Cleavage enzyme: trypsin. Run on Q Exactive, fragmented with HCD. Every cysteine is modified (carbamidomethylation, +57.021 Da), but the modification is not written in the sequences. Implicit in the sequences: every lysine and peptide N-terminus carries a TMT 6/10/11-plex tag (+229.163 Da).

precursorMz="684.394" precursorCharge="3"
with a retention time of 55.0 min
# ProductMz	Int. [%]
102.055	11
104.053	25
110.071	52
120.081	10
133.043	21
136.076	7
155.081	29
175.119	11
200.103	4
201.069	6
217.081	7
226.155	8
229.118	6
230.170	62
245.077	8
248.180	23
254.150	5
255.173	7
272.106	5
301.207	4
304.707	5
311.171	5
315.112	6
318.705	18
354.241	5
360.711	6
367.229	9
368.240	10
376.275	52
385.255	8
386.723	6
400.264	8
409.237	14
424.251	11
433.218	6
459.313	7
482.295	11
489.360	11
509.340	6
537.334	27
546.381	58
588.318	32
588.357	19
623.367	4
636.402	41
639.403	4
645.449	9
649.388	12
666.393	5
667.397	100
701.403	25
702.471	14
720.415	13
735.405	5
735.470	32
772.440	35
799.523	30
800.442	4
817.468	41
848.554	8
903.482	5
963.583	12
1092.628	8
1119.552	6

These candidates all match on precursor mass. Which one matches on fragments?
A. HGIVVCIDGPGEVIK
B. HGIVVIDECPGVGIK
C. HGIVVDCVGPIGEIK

B.

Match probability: 99%
Ion assignments: Imm-E (102.055); Imm-H (110.071); Imm-C(cam) (133.043); internal PG (155.081); internal DE-CO (217.081); internal ID (229.118); whole tag (230.170); internal DE (245.077); internal PGV (254.150); internal PGVG (311.171); internal CPG (315.112); b4++ (318.705); b1+ (367.229); b5++ (368.240); y1+ (376.275); y6++ (400.264); b2+ (424.251); b7++ (482.295); y2+ (489.360); a3+ (509.340); b3+ (537.334); y3+ (546.381); b4+ (636.402); y4+ (645.449); y5+ (702.471); b5+ (735.470); y6+ (799.523); b6+ (848.554); b7+ (963.583); b8+ (1092.628)
Another precursor seems to contribute: AATDLAMSELPPTHPIR, 3+, precursor 683.70. Ions: y1+ (175.119); y3+ (385.255); b4+ (588.318); b5+ (701.403); y6+ (720.415); b6+ (772.440); y7+ (817.468); b7+ (903.482); b9+ (1119.552)